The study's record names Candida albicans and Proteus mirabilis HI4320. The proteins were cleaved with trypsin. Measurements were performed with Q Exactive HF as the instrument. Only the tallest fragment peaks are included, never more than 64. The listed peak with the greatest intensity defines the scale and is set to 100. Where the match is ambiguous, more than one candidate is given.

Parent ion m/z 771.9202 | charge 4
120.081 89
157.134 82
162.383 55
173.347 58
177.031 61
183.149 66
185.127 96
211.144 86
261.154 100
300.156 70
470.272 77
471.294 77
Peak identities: 261.154: y2 +NK; 471.294: y4 +PI; 185.127: b2 +LA; 300.156: b3 +D; 157.134: a2; 183.149: internal PI-CO; 211.144: internal PI
Likeliest peptide: LADAVDVALAISLHAPTDDIRDEIVPINK (prob. 60%)